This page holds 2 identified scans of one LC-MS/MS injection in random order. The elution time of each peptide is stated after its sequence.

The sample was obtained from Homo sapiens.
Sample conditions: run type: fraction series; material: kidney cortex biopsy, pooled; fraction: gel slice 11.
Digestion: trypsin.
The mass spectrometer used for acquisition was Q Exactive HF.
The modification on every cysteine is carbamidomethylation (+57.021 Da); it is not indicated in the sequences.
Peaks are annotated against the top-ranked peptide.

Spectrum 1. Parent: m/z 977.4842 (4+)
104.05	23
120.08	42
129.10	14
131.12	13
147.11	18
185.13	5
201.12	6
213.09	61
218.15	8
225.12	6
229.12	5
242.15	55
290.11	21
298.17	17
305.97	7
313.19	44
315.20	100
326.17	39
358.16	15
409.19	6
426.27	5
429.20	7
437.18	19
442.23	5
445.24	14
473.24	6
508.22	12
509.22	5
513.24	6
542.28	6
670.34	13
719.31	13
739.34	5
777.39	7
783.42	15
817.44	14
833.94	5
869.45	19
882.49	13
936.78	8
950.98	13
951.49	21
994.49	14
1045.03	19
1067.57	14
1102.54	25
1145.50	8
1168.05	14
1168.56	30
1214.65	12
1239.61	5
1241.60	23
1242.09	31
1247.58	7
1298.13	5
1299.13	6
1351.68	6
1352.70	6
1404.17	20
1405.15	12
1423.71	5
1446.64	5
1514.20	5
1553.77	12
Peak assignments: 147.11 is y1+ +K, 218.15 is y2+ +A, 315.20 is y3+ +P, 817.44 is y8+, 1067.57 is y10+ +HL, 1214.65 is y11+ +F, 1553.77 is y14+ +AMH, 777.39 is y14++, 833.94 is y15++ +I, 869.45 is y16++ +A, 950.98 is y17++ +Y, 994.49 is y18++ +S, 1045.03 is y19++ +T, 1102.54 is y20++ +D, 1168.05 is y21++ +M, 1241.60 is y22++ +F, 1298.13 is y23++ +I, 1404.17 is y25++ +PD, 242.15 is b2+ +LQ, 313.19 is b3+ +A, 426.27 is b4+ +I, 670.34 is b6+ +ED, 783.42 is b7+ +L, 882.49 is b8+ +V, 129.10 is y1-H2O+, 201.12 is y2-NH3+, 298.17 is y3-NH3+, 225.12 is b2-NH3+, 185.13 is int. AI, 213.09 is int. PD, 229.12 is int. DL, 326.17 is int. PDI, 358.16 is int. IED, 473.24 is int. PDIF, 719.31 is int. PDIFMD, 104.05 is imm(M), 120.08 is imm(F), 1168.56 is y21++ isotope
Top candidate: LQAIEDLVSMPDIFMDTSYAIAMHFHLSTSQVPAK
Confidence in the match: confident
Runners-up: none
Retention time: 78.8 min

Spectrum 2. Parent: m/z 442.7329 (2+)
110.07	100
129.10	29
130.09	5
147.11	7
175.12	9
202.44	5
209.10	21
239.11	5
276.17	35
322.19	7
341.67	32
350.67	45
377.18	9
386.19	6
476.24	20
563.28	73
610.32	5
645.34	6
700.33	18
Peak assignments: 175.12 is y1+ +R, 276.17 is y2+ +T, 476.24 is y4+ +AE, 563.28 is y5+ +S, 700.33 is y6+ +H, 350.67 is y6++, 386.19 is y7++ +A, 322.19 is b3+ +IAH, 341.67 is y6-H2O++, 377.18 is y7-H2O++, 209.10 is int. AH, 110.07 is imm(H)
Top candidate: IAHSAETR
Confidence in the match: confident
Runners-up: none
Retention time: 18.5 min